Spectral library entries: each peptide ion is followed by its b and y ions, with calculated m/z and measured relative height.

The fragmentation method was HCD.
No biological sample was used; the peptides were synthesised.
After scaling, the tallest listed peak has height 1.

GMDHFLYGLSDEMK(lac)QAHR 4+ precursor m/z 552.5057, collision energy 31
175.119/1.000 <y_1>
312.178/0.450 <y_2>
351.157/0.005 <b_6++>
356.198/0.034 <y_5++>
383.215/0.296 <y_3>
421.719/0.199 <y_6++>
441.155/0.126 <b_4>
461.200/0.008 <b_8++>
486.240/0.362 <y_7++>
511.274/0.463 <y_4>
517.742/0.039 <b_9++>
543.753/0.131 <y_8++>
587.269/0.721 <y_9++>
588.224/0.164 <b_5>
643.812/0.154 <y_10++>
672.322/0.592 <y_11++>
673.651/0.068 <y_16+++>
683.293/0.035 <b_12++>
701.308/0.534 <b_6>
711.390/0.318 <y_5>
717.331/0.104 <y_17+++>
753.854/0.154 <y_12++>
842.430/0.187 <y_6>
864.371/0.046 <b_7>
921.392/0.356 <b_8>
971.473/0.110 <y_7>
1034.476/0.027 <b_9>
1086.500/0.017 <y_8>
1173.532/0.055 <y_9>

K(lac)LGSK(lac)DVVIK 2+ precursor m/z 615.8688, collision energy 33
147.113/0.284 <y_1>
260.197/0.168 <y_2>
314.207/0.259 <b_2>
359.265/0.117 <y_3>
371.229/0.083 <b_3>
387.206/0.014 <b_6++>
458.261/0.036 <b_4>
458.334/0.089 <y_4>
515.811/0.014 <y_9++>
773.404/0.044 <b_6>
773.477/0.049 <y_6>
860.509/0.091 <y_7>
872.472/0.035 <b_7>
917.530/1.000 <y_8>
971.541/0.030 <b_8>
1030.614/0.236 <y_9>

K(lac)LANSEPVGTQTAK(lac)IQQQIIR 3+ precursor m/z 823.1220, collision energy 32
175.119/1.000 <y_1>
288.203/0.540 <y_2>
314.207/0.274 <b_2>
385.245/0.189 <b_3>
393.235/0.051 <y_6++>
401.287/0.186 <y_3>
406.711/0.031 <b_7++>
484.756/0.140 <b_9++>
499.287/0.042 <b_4>
529.346/0.170 <y_4>
586.320/0.166 <b_5>
649.833/0.057 <b_12++>
657.404/0.195 <y_5>
715.362/0.143 <b_6>
785.463/0.581 <y_6>
812.415/0.155 <b_7>
877.002/0.039 <y_15++>
898.547/0.452 <y_7>
911.483/0.198 <b_8>
968.505/0.032 <b_9>
1098.663/0.271 <y_8>
1147.124/0.014 <b_20++>
1169.700/0.164 <y_9>
1197.611/0.121 <b_11>
1369.696/0.035 <b_13>
1398.806/0.014 <y_11>

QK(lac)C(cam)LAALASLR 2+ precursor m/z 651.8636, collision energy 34
175.119/0.268 <y_1>
288.203/0.068 <y_2>
329.182/0.243 <b_2>
375.235/0.164 <y_3>
446.272/0.277 <y_4>
559.356/0.320 <y_5>
630.393/0.675 <y_6>
701.430/1.000 <y_7>
814.515/0.558 <y_8>
1015.524/0.016 <b_9>

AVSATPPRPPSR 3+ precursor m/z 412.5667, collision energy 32
171.113/0.140 <b_2>
175.119/0.072 <y_1>
180.106/0.008 <y_3++>
228.632/0.001 <y_4++>
258.145/0.008 <b_3>
262.151/0.016 <y_2>
329.182/0.006 <b_4>
355.209/0.007 <y_6++>
359.204/0.010 <y_3>
403.735/0.089 <y_7++>
439.248/0.006 <b_9++>
454.259/0.078 <y_8++>
456.257/0.023 <y_4>
489.778/0.065 <y_9++>
527.282/0.007 <b_6>
531.291/0.001 <b_11++>
533.294/1.000 <y_10++>
582.828/0.020 <y_11++>
624.335/0.004 <b_7>
806.463/0.007 <y_7>
907.511/0.003 <y_8>

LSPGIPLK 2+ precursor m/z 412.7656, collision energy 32
147.113/0.327 <y_1>
201.123/0.267 <b_2>
260.197/0.205 <y_2>
298.176/0.001 <b_3>
312.708/1.000 <y_6++>
355.198/0.032 <b_4>
356.224/0.035 <y_7++>
357.250/0.461 <y_3>
468.282/0.019 <b_5>
470.334/0.022 <y_4>
527.355/0.085 <y_5>
624.408/0.572 <y_6>
711.440/0.057 <y_7>

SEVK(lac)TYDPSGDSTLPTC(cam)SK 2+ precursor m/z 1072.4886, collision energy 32
147.113/0.206 <y_1>
217.082/0.528 <b_2>
234.145/0.090 <y_2>
316.150/0.035 <b_3>
394.175/0.030 <y_3>
516.266/1.000 <b_4>
617.314/0.158 <b_5>
780.377/0.096 <b_6>
806.408/0.154 <y_7>
825.381/0.086 <b_15++>
895.404/0.182 <b_7>
1136.511/0.114 <b_10>
1251.538/0.046 <b_11>
1552.701/0.234 <b_14>

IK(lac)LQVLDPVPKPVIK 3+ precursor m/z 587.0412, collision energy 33
147.113/0.123 <y_1>
260.197/0.071 <y_2>
278.179/0.007 <b_4++>
314.207/0.574 <b_2>
327.713/0.013 <b_5++>
341.237/0.104 <y_6++>
384.255/0.017 <b_6++>
427.292/0.305 <b_3>
439.297/0.162 <y_8++>
441.768/0.009 <b_7++>
456.318/0.472 <y_4>
490.295/0.034 <b_8++>
496.811/0.030 <y_9++>
555.350/0.180 <b_4>
584.413/0.037 <y_5>
602.887/0.035 <y_11++>
654.419/0.269 <b_5>
666.916/0.023 <y_12++>
681.466/1.000 <y_6>
723.458/0.045 <y_13++>
750.463/0.010 <b_13++>
767.503/0.039 <b_6>
780.534/0.046 <y_7>
823.516/0.017 <y_14++>
877.587/0.451 <y_8>
882.529/0.167 <b_7>
992.614/0.159 <y_9>
1105.698/0.114 <y_10>
1204.766/0.068 <y_11>

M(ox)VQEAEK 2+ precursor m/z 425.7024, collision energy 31
147.113/0.607 <y_1>
247.111/0.215 <b_2>
276.155/0.095 <y_2>
302.650/0.007 <y_5++>
347.193/0.247 <y_3>
352.185/0.028 <y_6++>
375.170/0.177 <b_3>
476.235/0.460 <y_4>
504.212/0.034 <b_4>
575.249/0.044 <b_5>
604.294/1.000 <y_5>
703.362/0.304 <y_6>
704.292/0.009 <b_6>

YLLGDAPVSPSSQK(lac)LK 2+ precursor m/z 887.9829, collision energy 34
147.113/0.246 <y_1>
260.197/0.101 <y_2>
277.155/0.513 <b_2>
390.239/0.091 <b_3>
460.313/0.073 <y_3>
571.824/0.107 <y_10++>
588.372/0.126 <y_4>
859.488/0.700 <y_7>
946.520/0.540 <y_8>
1045.589/0.143 <y_9>
1142.642/1.000 <y_10>
1213.679/0.150 <y_11>
1385.727/0.289 <y_13>
1498.811/0.092 <y_14>

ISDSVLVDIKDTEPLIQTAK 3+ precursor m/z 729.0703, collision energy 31
147.113/0.729 <y_1>
201.123/0.990 <b_2>
218.150/0.197 <y_2>
316.150/0.263 <b_3>
319.198/0.446 <y_3>
385.742/0.390 <y_7++>
403.182/0.287 <b_4>
447.256/0.372 <y_4>
502.251/0.418 <b_5>
560.340/0.318 <y_5>
622.348/0.342 <y_11++>
673.424/0.108 <y_6>
678.890/0.328 <y_12++>
736.404/0.327 <y_13++>
756.893/0.017 <b_14++>
770.477/0.986 <y_7>
785.938/0.298 <y_14++>
813.435/0.169 <b_15++>
829.430/0.071 <b_8>
842.480/0.946 <y_15++>
892.014/0.269 <y_16++>
899.520/0.194 <y_8>
935.530/0.283 <y_17++>
942.514/0.033 <b_9>
984.530/0.084 <b_18++>
993.044/0.298 <y_18++>
1000.567/0.281 <y_9>
1036.560/1.000 <y_19++>
1115.594/0.614 <y_10>
1185.636/0.020 <b_11>
1243.689/0.469 <y_11>
1356.773/0.166 <y_12>
1415.726/0.032 <b_13>
1471.800/0.226 <y_13>
1512.779/0.014 <b_14>
1570.869/0.115 <y_14>
1625.863/0.048 <b_15>
1683.953/0.008 <y_15>

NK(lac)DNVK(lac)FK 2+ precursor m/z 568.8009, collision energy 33
147.113/0.185 <y_1>
294.181/0.401 <y_2>
315.166/0.385 <b_2>
322.156/0.005 <b_5++>
430.193/0.076 <b_3>
494.297/0.520 <y_3>
511.779/0.108 <y_7++>
544.236/0.043 <b_4>
593.366/0.148 <y_4>
643.305/0.061 <b_5>
707.409/0.324 <y_5>
822.436/1.000 <y_6>
843.421/0.016 <b_6>
1022.552/0.087 <y_7>

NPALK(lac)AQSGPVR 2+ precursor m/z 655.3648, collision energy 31
175.119/0.128 <y_1>
212.103/0.731 <b_2>
274.187/0.002 <y_2>
283.140/0.537 <b_3>
322.180/0.004 <y_6++>
357.698/0.003 <y_7++>
371.240/0.084 <y_3>
396.224/0.236 <b_4>
428.262/0.211 <y_4>
457.756/0.034 <y_8++>
470.248/0.005 <b_9++>
514.298/0.063 <y_9++>
515.294/0.320 <y_5>
549.817/0.014 <y_10++>
568.309/0.002 <b_11++>
596.340/0.083 <b_5>
598.343/0.444 <y_11++>
643.352/0.340 <y_6>
667.377/0.035 <b_6>
714.389/1.000 <y_7>
795.436/0.019 <b_7>
882.468/0.016 <b_8>
914.505/0.877 <y_8>
939.489/0.002 <b_9>
1027.589/0.717 <y_9>
1098.627/0.212 <y_10>
1135.611/0.004 <b_11>
1195.679/0.011 <y_11>

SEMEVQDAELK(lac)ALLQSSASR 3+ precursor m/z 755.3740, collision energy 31
175.119/0.456 <y_1>
217.082/1.000 <b_2>
262.151/0.080 <y_2>
333.188/0.037 <y_3>
348.122/0.172 <b_3>
420.220/0.114 <y_4>
477.165/0.190 <b_4>
507.252/0.323 <y_5>
576.233/0.152 <b_5>
623.362/0.047 <y_11++>
635.311/0.529 <y_6>
687.883/0.064 <y_12++>
702.322/0.064 <b_12++>
723.402/0.184 <y_13++>
748.395/0.434 <y_7>
758.864/0.024 <b_13++>
780.915/0.159 <y_14++>
815.406/0.038 <b_14++>
819.319/0.008 <b_7>
844.944/0.180 <y_15++>
861.479/0.300 <y_8>
890.356/0.013 <b_8>
894.479/0.485 <y_16++>
932.516/0.305 <y_9>
959.000/0.188 <y_17++>
1019.399/0.007 <b_9>
1024.520/0.364 <y_18++>
1132.632/0.102 <y_10>
1374.759/0.021 <y_12>
1445.796/0.036 <y_13>
1560.823/0.015 <y_14>